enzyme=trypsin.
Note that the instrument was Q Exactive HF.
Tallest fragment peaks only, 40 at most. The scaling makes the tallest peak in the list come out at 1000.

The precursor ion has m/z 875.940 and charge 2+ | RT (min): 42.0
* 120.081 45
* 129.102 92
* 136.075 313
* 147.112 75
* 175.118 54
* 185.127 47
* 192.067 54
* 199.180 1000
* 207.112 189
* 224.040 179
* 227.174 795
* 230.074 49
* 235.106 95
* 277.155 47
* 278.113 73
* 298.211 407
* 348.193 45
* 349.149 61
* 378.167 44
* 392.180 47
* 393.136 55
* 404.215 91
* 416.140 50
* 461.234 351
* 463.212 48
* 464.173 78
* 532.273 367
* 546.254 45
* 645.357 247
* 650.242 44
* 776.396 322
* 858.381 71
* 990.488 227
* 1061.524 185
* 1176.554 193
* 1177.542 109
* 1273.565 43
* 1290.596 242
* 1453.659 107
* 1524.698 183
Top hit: IIAYNDADVMLAGGAEK, 99%
Mods: none
Formula: C76H123N19O26S
Theoretical neutral mass: 1749.8607 Da
Share of listed intensity explained: 88%
Bonds covered: 12 of 16
Neutral mass: 1749.865 Da
Fragment annotation: a2 199.18; b2 227.17; b3 298.21; y6 532.27; y5 461.23; y8 776.40; imm(Y) 136.08; y7 645.36; y13 1290.60; y10 990.49; y12 1176.55; internal-AY-CO 207.11; y11 1061.52; y15 1524.70; y14 1453.66; internal-AY 235.11; y1-H2O 129.10; y4 404.22; internal-AYND 464.17; y1 147.11; internal-YN 278.11; internal-AYN 349.15; internal-YND 393.14; internal-NDAD 416.14; internal-ND 230.07; internal-IA 185.13; internal-IAY 348.19; y13-NH3 1273.57